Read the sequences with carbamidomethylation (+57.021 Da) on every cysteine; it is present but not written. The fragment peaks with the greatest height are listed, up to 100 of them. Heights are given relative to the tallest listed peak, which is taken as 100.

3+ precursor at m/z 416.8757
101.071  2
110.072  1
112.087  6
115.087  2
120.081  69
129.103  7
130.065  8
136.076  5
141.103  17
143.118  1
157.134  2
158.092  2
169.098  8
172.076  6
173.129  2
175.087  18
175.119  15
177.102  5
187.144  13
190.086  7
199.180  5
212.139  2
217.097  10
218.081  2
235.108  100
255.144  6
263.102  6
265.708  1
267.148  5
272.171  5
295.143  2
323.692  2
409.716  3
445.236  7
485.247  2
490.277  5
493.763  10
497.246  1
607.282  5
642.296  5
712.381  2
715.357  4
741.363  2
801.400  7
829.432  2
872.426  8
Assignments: {"y1 +R": 175.119, "y2 +P": 272.171, "y4 +FA": 490.277, "y5++ +R": 323.692, "y7++ +GD": 409.716, "y8++ +A": 445.236, "y9++ +P": 493.763, "b2 +DF": 263.102, "y1-NH3": 158.092, "y2-NH3": 255.144, "y7-NH3": 801.400, "y9-NH3++": 485.247, "a2": 235.108, "int(PA-CO)": 141.103, "int(PA)": 169.098, "int(PAGDR)": 497.246, "immonium R-NH3": 112.087, "immonium F": 120.081}
Match: DFPAGDRFAPR
Assignment confidence: 99%
Modified residues: none
Molecular formula: C56H81N17O16
Theoretical neutral mass: 1247.6047 Da
Error: +0.4 ppm
Backbone bonds with an ion: 7 of 10
Order taken from the database: D1-F2, G5-D6, F8-A9

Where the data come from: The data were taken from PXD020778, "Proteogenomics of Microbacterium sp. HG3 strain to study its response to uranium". Sample species: Microbacterium sp. Conditions of this sample: strain: HG3. The proteins had been digested by trypsin. Data were collected on Q Exactive HF.